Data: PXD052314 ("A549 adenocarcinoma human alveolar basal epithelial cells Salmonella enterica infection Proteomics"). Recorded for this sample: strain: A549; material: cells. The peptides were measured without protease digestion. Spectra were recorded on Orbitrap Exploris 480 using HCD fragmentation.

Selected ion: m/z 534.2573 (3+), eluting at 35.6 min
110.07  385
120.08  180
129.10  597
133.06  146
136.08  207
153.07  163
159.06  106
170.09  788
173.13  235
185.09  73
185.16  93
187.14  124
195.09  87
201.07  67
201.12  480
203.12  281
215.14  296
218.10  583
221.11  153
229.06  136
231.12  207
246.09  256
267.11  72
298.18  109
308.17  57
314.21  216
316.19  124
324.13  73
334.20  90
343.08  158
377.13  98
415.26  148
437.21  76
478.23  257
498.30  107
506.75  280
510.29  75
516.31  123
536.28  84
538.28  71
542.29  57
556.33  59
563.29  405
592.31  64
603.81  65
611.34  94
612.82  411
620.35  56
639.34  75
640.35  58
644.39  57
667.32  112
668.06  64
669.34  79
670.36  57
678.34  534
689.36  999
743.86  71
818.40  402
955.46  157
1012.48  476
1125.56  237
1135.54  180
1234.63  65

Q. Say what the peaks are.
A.
mz,ion
592.31,y5
689.36,y6
818.40,y7
955.46,y8
478.23,y8^2
1012.48,y9
506.75,y9^2
1125.56,y10
563.29,y10^2
612.82,y11^2
678.34,y12^2
743.86,y13^2
246.09,b2
377.13,b3
603.81,y11-H2O^2
669.34,y12-H2O^2
229.06,b2-NH3
218.10,a2
195.09,int. GH
203.12,int. MV-CO
231.12,int. MV
267.11,int. HE
308.17,int. LGH
324.13,int. GHE
437.21,int. LGHE
110.07,immonium H

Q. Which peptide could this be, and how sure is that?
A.
1) NMMVLGHEPRQTTS | high

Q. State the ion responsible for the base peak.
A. What appears at m/z 689.36 is y6, namely the last 6 residues (PRQTTS), charge 1+.

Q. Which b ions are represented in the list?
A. b2 and b3.

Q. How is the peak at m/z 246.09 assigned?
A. What appears at m/z 246.09 is b2, namely the first 2 residues (NM), charge 1+.

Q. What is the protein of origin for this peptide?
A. 26S proteasome non-ATPase regulatory subunit 14 (PSMD14, O00487, Homo sapiens), residues 166 to 179.